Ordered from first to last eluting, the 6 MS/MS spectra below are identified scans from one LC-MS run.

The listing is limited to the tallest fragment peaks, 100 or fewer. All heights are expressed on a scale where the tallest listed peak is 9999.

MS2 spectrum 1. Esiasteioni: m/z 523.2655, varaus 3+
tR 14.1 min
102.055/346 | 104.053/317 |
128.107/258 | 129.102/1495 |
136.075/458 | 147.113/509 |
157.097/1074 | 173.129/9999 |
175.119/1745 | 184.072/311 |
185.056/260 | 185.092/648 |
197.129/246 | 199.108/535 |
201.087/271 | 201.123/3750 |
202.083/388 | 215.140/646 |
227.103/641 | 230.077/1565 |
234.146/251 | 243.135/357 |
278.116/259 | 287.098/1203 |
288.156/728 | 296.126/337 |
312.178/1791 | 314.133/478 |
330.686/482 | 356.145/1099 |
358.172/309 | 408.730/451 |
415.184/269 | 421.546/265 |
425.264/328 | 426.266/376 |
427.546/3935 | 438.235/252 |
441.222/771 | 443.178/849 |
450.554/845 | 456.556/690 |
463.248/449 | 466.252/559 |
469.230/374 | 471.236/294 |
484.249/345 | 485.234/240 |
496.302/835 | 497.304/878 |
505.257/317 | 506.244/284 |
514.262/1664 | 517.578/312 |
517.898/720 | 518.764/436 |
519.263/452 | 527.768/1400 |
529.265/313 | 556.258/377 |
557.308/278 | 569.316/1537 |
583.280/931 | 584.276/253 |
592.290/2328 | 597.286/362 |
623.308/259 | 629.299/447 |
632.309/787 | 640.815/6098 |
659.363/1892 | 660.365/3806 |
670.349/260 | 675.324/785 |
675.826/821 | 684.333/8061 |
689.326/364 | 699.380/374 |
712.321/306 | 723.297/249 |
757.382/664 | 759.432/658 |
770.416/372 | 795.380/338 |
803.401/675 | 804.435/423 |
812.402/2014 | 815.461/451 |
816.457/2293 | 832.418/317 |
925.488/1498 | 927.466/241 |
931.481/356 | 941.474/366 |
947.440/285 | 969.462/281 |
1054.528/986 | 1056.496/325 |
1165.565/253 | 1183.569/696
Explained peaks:
y(1) +R	175.119
y(2) +H	312.178
y(3) +E	441.222
y(4) +K	569.316
y(6) +QD	812.402
y(7) +L	925.488
y(7)(2+)	463.248
y(8) +E	1054.528
y(8)(2+)	527.768
y(9) +E	1183.569
y(9)(2+)	592.290
y(10)(2+) +P	640.815
y(10)(3+)	427.546
y(11)(3+) +S	456.556
b(2) +SL	201.123
b(3) +S	288.156
y(6)-NH3	795.380
y(8)-H2O(2+)	518.764
y(9)-H2O	1165.565
y(9)-H2O(2+)	583.280
y(11)-H2O(2+)	675.324
a(2)	173.129
internal SP-CO	157.097
internal SP	185.092
internal PE-CO	199.108
internal EL-CO	215.140
internal PE	227.103
internal EL	243.135
internal SPE-H2O	296.126
internal SPE	314.133
internal PEE	356.145
internal SPEE	443.178
internal PEEL	469.230
internal PEELQ	597.286
imm. E	102.055
y(8)-H2O(2+) M+1	519.263
y(11)-H2O(2+) M+1	675.826
Candidate: SLSPEELQDKEHR
Est. probability: 0.99
Modifications: none
Cleavages seen: 10 of 12
Protein: UDP-glucuronate decarboxylase (Celly_1363, F0RHE8)
Probable second peptide in the scan: NDGVYAHIR/2 at m/z 522.77, with b(2) 230.077, b(3) 287.098, y(3) 425.264, y(4) 496.302, y(5) 659.363

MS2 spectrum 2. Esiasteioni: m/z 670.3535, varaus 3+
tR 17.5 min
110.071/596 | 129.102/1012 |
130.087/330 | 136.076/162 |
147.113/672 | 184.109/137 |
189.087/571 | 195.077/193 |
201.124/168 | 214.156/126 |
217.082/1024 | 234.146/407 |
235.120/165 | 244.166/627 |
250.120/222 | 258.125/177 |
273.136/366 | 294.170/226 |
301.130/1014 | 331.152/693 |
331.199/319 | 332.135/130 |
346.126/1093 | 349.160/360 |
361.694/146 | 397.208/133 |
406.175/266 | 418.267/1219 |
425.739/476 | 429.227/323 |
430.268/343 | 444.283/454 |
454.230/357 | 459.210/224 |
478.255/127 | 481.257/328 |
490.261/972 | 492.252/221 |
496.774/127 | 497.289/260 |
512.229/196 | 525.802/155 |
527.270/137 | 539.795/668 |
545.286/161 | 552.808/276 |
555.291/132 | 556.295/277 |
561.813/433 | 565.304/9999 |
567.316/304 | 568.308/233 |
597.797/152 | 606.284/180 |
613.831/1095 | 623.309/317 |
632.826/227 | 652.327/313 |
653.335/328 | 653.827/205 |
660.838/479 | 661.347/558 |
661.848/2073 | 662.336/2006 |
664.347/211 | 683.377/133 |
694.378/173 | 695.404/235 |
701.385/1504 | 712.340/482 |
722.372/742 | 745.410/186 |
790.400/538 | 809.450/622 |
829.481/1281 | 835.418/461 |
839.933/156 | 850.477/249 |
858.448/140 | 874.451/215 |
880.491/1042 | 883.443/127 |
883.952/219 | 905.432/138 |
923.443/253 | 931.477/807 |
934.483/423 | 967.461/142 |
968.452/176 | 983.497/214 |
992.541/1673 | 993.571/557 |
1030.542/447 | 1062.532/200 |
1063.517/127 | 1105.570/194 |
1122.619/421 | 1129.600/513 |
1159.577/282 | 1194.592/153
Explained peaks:
y(1) +K	147.113
y(2) +P	244.166
y(3) +S	331.199
y(4) +V	430.268
y(7) +SID	745.410
y(8) +E	874.451
y(9) +G	931.477
y(10) +V	1030.542
y(11) +E	1159.577
y(16)(2+)	858.448
b(2) +HR	294.170
b(5) +PTM	623.309
b(6) +V	722.372
b(6)(2+)	361.694
b(7) +K	850.477
b(7)(2+)	425.739
b(8)(2+) +E	490.261
b(9)(2+) +V	539.795
b(10)(2+) +G	568.308
b(11)(2+) +E	632.826
b(14)(2+) +SID	790.400
b(15)(2+) +V	839.933
b(16)(2+) +S	883.443
y(1)-H2O	129.102
y(1)-NH3	130.087
b(5)-NH3	606.284
b(8)-H2O(2+)	481.257
a(6)	694.378
precursor-H2O(3+)	664.347
imm. H	110.071
b(16)(2+) M+1	883.952
Candidate: HRPTMVKEVGESIDVSPK
Est. probability: 0.99
Modifications: none
Cleavages seen: 12 of 17
Protein: Homogentisate 12-dioxygenase (Celly_0865, F0RD10)

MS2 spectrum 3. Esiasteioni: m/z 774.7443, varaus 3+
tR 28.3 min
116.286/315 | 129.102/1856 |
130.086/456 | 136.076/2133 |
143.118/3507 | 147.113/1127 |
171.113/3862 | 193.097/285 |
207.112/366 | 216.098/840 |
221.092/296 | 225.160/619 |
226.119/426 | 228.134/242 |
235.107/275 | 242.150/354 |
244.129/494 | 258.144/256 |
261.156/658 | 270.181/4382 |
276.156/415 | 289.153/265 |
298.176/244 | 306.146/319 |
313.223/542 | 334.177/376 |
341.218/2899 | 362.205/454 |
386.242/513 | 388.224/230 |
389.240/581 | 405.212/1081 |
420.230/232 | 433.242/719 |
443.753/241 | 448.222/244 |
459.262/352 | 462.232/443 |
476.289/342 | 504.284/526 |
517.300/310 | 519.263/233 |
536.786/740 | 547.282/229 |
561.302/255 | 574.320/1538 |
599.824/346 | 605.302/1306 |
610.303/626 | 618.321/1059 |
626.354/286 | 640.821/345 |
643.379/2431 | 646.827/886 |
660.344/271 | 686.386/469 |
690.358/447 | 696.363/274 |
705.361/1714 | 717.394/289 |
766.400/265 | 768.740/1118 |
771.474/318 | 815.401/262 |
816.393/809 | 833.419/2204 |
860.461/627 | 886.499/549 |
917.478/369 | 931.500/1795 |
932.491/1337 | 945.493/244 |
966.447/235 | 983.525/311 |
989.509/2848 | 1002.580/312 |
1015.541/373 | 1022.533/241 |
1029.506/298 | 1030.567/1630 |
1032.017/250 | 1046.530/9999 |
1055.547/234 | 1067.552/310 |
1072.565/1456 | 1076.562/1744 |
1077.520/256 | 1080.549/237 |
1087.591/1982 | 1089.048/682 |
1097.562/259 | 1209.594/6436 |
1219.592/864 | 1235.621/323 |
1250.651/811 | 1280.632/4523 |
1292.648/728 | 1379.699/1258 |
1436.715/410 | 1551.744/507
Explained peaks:
y(1) +K	147.113
y(2) +N	261.156
y(3) +T	362.205
y(4) +A	433.242
y(6) +PI	643.379
y(7) +K	771.474
y(7)(2+)	386.242
y(8) +D	886.499
y(8)(2+)	443.753
y(9) +E	1015.541
y(10) +G	1072.565
y(10)(2+)	536.786
y(11) +Y	1235.621
y(11)(2+)	618.321
y(12) +G	1292.648
y(12)(2+)	646.827
y(13)(2+) +V	696.363
y(18)(2+)	983.525
y(20)(2+) +GE	1076.562
b(2) +GI	171.113
b(3) +G	228.134
b(6) +EFR	660.344
b(8) +LS	860.461
b(9) +A	931.500
b(10) +V	1030.567
b(11) +G	1087.591
b(12) +Y	1250.651
b(14) +GE	1436.715
b(15) +D	1551.744
b(18)(2+) +KPI	945.493
y(1)-H2O	129.102
y(1)-NH3	130.086
y(2)-NH3	244.129
y(6)-NH3	626.354
y(10)-NH3	1055.547
y(20)-H2O(2+)	1067.552
b(20)-H2O(2+)	1022.533
a(2)	143.118
a(10)	1002.580
precursor-H2O(3+)	768.740
internal SAV	258.144
imm. Y	136.076
Candidate: GIGEFRLSAVGYGEDKPIATNK
Est. probability: 0.99
Modifications: none
Cleavages seen: 17 of 21
Protein: OmpA/MotB domain protein (Celly_1243, F0RGP2)
Probable second peptide in the scan: AVVAYGGVQMGQLEK/2 at m/z 775.41, with b(3) 270.181, y(2) 276.156, b(4) 341.218, y(3) 389.240, b(5) 504.284, y(4) 517.300, b(6) 561.302, y(5) 574.320, y(6) 705.361, b(8) 717.394, y(7) 833.419, y(8) 932.491, y(9) 989.509, y(10) 1046.530, y(11) 1209.594, y(12) 1280.632, y(13) 1379.699

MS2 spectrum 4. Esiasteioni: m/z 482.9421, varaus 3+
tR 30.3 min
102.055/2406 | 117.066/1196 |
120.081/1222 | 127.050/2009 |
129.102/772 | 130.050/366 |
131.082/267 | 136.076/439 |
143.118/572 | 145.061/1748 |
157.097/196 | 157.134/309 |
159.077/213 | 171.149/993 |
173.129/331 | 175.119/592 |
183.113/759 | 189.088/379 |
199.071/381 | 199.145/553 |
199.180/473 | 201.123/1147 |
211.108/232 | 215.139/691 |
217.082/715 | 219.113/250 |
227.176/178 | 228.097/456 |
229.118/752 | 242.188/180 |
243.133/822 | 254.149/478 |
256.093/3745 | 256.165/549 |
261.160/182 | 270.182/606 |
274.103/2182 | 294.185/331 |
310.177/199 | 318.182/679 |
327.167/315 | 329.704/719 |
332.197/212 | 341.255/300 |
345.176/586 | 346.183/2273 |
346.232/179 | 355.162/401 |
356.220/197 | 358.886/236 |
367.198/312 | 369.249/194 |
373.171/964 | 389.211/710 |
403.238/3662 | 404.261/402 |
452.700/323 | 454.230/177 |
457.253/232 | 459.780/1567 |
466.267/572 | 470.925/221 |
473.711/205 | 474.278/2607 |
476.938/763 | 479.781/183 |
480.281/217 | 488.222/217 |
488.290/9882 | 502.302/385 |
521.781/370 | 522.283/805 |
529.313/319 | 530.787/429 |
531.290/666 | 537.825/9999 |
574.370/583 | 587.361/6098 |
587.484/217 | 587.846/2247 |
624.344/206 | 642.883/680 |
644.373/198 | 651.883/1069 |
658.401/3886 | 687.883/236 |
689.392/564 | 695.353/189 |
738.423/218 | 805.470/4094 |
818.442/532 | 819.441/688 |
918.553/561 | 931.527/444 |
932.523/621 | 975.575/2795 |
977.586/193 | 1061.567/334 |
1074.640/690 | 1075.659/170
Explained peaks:
y(1) +R	175.119
y(3) +GN	346.183
y(4) +K	474.278
y(5) +L	587.361
y(5)(2+)	294.185
y(6) +A	658.401
y(6)(2+)	329.704
y(7) +F	805.470
y(7)(2+)	403.238
y(8) +L	918.553
y(8)(2+)	459.780
y(9) +G	975.575
y(9)(2+)	488.290
y(10) +V	1074.640
y(10)(2+)	537.825
y(12)(2+) +EV	651.883
b(2) +GS	145.061
b(3) +E	274.103
b(4) +V	373.171
y(4)-NH3	457.253
y(9)-NH3(2+)	479.781
y(10)-NH3(2+)	529.313
b(2)-H2O	127.050
b(3)-H2O	256.093
b(4)-H2O	355.162
b(5)-H2O	454.230
a(2)	117.066
a(4)	345.176
precursor-H2O(3+)	476.938
internal VG-CO	129.102
internal VG	157.097
internal VV-CO	171.149
internal SE-CO	189.088
internal SE-H2O	199.071
internal VV	199.145
internal EV-CO	201.123
internal EV-H2O	211.108
internal SE	217.082
internal FA	219.113
internal EV	229.118
internal LK	242.188
internal VVG	256.165
internal LF	261.160
internal VGL	270.182
internal GLF	318.182
internal LFA	332.197
internal VVGL	369.249
imm. E	102.055
imm. F	120.081
y(9)-NH3(2+) M+1	480.281
Candidate: GSEVVGLFALKGNR
Est. probability: 0.99
Modifications: none
Cleavages seen: 11 of 13
Protein: Multifunctional fusion protein (secD, F0RGC4)
Probable second peptide in the scan: ASILELEDGITKR/3 at m/z 482.27, with b(2) 159.077, y(3) 404.261, y(5) 574.370, y(6) 689.392, y(7) 818.442, y(8) 931.527

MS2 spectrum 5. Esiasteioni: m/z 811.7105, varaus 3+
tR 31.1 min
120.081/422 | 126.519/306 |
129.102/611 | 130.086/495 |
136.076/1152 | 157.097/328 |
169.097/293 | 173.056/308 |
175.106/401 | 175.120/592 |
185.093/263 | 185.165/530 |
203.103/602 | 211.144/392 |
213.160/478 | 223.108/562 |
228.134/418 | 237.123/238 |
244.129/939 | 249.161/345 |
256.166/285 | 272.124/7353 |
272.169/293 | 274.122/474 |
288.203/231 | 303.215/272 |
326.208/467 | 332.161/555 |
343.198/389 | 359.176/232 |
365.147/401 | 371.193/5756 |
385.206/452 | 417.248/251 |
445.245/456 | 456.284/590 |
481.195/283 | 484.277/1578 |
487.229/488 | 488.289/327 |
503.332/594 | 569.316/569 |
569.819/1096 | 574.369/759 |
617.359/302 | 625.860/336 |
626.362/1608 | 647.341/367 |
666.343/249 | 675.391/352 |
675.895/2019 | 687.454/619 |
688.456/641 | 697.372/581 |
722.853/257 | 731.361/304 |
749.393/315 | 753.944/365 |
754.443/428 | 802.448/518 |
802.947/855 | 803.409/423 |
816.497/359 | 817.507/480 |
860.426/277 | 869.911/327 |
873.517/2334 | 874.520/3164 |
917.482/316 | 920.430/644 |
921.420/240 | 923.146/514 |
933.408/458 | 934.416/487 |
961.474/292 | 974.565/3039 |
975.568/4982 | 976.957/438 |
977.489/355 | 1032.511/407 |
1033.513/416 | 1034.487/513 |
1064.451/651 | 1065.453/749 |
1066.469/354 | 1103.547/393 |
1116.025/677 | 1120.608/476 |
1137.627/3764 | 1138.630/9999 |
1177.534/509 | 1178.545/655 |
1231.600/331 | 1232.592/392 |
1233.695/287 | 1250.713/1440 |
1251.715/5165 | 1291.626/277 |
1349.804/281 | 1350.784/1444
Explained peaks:
y(8)	917.482
y(9) +D	1032.511
y(12)(2+) +HQF	722.853
y(14)(2+) +YM	869.911
y(15)(2+) +T	920.430
y(17)(2+) +DI	1034.487
y(18)(2+) +Y	1116.025
b(2) +TT	203.103
b(4) +YD	481.195
y(1)-H2O	129.102
y(1)-NH3	130.086
b(2)-H2O	185.093
a(2)	175.106
imm. F	120.081
imm. Y	136.076
y(9) M+1	1033.513
Candidate: TTYDITYMHQFDGDKGNWIK
Est. probability: 0.90
Modifications: none
Cleavages seen: 8 of 19
Protein: Uncharacterized protein (Celly_2681, F0RAD5)
Probable second peptide in the scan: DGVVIYTGELASLKR/2 at m/z 810.95, with b(2) 173.056, y(1) 175.120, b(3) 272.124, y(2) 303.215, b(4) 371.193, b(5) 484.277, y(4) 503.332, y(5) 574.369, b(6) 647.341, y(6) 687.454, y(7) 816.497, y(8) 873.517, y(9) 974.565, y(10) 1137.627, y(11) 1250.713

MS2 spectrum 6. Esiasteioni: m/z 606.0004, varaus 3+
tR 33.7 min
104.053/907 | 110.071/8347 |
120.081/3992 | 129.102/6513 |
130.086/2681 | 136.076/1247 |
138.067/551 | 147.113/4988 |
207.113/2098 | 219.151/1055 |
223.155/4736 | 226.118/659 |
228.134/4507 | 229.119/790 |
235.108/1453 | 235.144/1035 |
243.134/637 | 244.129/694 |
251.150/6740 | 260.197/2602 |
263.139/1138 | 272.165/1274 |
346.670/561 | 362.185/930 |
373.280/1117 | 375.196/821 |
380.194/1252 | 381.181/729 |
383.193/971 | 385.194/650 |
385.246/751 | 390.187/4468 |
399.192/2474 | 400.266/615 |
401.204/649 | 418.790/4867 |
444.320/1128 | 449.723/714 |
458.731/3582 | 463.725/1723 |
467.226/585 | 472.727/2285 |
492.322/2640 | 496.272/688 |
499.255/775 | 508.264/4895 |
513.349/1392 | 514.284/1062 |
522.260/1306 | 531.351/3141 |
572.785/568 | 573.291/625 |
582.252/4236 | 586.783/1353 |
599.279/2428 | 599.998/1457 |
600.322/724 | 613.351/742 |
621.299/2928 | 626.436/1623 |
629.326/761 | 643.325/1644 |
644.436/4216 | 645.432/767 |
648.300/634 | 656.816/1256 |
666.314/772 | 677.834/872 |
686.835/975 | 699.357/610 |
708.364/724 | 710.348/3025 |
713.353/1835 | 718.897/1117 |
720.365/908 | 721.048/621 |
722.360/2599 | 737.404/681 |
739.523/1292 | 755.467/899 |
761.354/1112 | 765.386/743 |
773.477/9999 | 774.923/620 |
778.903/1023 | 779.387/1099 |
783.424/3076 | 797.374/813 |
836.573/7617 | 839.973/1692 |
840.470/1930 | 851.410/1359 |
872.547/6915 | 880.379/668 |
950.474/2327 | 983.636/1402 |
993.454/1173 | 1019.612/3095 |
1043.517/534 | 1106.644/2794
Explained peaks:
y(1) +K	147.113
y(2) +I	260.197
y(3) +L	373.280
y(4) +A	444.320
y(5) +S	531.351
y(6) +L	644.436
y(7) +E	773.477
y(8) +V	872.547
y(9) +F	1019.612
y(10) +S	1106.644
y(13)(2+) +SDK	718.897
y(14)(2+) +E	783.424
y(15)(2+) +L	839.973
b(2) +HL	251.150
b(3) +E	380.194
b(4) +S	467.226
b(5) +D	582.252
b(6) +K	710.348
b(7) +S	797.374
b(7)(2+)	399.192
b(8)(2+) +F	472.727
b(9) +V	1043.517
b(9)(2+)	522.260
b(10)(2+) +E	586.783
b(11)(2+) +L	643.325
b(12)(2+) +S	686.835
b(13)(2+) +A	722.360
b(14)(2+) +L	778.903
y(1)-H2O	129.102
y(1)-NH3	130.086
y(7)-H2O	755.467
b(3)-H2O	362.185
b(6)-H2O(2+)	346.670
b(7)-H2O(2+)	390.187
b(8)-H2O(2+)	463.725
b(12)-H2O(2+)	677.834
b(13)-H2O(2+)	713.353
a(2)	223.155
precursor-H2O(3+)	599.998
precursor-NH3(3+)	600.322
internal SF-CO	207.113
internal VE	229.119
internal SF	235.108
internal LE	243.134
internal DK	244.129
internal LSAL	385.246
internal ELSA	401.204
imm. H	110.071
imm. F	120.081
y(15)(2+) M+1	840.470
Candidate: HLESDKSFVELSALIK
Est. probability: 0.99
Modifications: none
Cleavages seen: 15 of 15
Protein: Uncharacterized protein (Celly_1118, F0RFJ8)
Probable second peptide in the scan: YVVMVPFSDR/2 at m/z 606.81, with b(2) 263.139, y(5) 621.299, y(6) 720.365, y(7) 851.410, y(8) 950.474

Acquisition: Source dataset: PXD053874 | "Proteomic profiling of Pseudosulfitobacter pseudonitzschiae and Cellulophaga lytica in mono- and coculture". Species in the dataset: Cellulophaga lytica and Pseudosulfitobacter pseudonitzschiae. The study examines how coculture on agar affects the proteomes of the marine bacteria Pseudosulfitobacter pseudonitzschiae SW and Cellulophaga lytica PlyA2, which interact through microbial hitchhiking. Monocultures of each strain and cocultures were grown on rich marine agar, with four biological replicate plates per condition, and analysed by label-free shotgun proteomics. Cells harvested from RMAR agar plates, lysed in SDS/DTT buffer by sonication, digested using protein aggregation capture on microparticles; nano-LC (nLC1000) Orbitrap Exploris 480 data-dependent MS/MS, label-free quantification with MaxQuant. Sample conditions: material: cells from agar colonies; medium: RMAR agar (1.2% agar). The proteins underwent trypsin digestion. Instrument = Orbitrap Exploris 480; fragmentation = HCD.